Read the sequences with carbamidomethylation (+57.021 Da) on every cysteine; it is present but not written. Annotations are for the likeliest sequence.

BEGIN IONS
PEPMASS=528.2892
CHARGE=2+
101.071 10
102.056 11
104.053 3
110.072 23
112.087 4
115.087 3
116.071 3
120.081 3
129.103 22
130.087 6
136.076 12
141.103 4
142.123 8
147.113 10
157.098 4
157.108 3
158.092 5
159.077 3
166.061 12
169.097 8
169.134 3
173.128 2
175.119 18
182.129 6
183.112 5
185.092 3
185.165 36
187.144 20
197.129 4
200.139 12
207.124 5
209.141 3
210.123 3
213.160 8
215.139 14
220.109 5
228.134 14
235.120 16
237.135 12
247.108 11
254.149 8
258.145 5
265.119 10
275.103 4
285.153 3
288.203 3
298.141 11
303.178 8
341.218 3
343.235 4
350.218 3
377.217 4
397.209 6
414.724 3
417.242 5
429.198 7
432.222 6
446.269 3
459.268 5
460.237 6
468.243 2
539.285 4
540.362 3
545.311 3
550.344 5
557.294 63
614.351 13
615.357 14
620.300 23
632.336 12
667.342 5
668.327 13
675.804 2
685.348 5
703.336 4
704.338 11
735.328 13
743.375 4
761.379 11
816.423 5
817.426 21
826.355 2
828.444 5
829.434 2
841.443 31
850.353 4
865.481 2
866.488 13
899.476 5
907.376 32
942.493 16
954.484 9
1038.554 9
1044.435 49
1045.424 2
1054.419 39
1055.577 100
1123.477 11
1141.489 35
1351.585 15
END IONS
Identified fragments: 147.113 -> y1 +K; 460.237 -> y4 +PSE; 557.294 -> y5 +P; 685.348 -> y6 +Q; 841.443 -> y8 +GV; 942.493 -> y9 +T; 215.139 -> b2 +IT; 129.103 -> y1-H2O; 130.087 -> y1-NH3; 258.145 -> y2-H2O; 539.285 -> y5-H2O; 667.342 -> y6-H2O; 668.327 -> y6-NH3; 197.129 -> b2-H2O; 254.149 -> b3-H2O; 187.144 -> a2; 1055.577 -> precursor; 101.071 -> imm Q; 102.056 -> imm E
Top candidate: ITGVQPPSEK
Reliability: 0.99
Mods: none
Calculated monoisotopic mass: 1054.5659 Da
Precursor error: -1.9 ppm
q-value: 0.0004
From protein: T-complex protein 1 subunit delta (Tb10.70.7050, Q38CD4)
Residues: 362-371
Species: Trypanosoma brucei
Residues the ladder does not order: G3-V4, P7-E9

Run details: The sample comes from Trypanosoma brucei. Conditions of this sample: material: cells; time: bloodstream form. The proteins were cleaved with trypsin. Tandem mass spectra were obtained on Q Exactive. The software merged each recognised isotope cluster into one peak at charge 1.